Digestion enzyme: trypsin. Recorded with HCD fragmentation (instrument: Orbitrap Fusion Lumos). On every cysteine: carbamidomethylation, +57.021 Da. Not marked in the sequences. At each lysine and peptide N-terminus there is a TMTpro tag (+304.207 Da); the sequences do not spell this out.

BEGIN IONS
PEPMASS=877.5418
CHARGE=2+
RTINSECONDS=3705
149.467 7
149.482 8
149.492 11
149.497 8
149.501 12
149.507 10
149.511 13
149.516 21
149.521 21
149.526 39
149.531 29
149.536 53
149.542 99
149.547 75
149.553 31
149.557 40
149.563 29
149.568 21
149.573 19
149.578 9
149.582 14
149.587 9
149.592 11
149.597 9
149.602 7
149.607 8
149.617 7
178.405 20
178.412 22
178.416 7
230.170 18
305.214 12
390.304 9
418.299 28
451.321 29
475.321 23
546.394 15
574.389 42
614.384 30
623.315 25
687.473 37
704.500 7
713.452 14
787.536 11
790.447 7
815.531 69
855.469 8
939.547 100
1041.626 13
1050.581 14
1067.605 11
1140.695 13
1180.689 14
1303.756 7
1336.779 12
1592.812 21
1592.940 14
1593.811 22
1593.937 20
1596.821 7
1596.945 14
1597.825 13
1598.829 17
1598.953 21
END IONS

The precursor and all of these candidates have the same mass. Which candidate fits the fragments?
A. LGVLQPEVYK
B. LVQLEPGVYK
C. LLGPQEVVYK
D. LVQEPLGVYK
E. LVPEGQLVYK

LGVLQPEVYK (A). How many b and y ions does each candidate match? 15 for A, 8 for B, 8 for C, 8 for D and 8 for E.

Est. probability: 99%
Peak assignments:
939.547	y5
815.531	b5
574.389	b3
687.473	b4
614.384	y2
451.321	y1
418.299	b1
475.321	b2
546.394	a3
1180.689	y7
1050.581	y6-NH3
713.452	y3
1041.626	b7
1140.695	b8
1336.779	y9
305.214	intact tag
1067.605	y6
787.536	a5
390.304	a1
1303.756	b9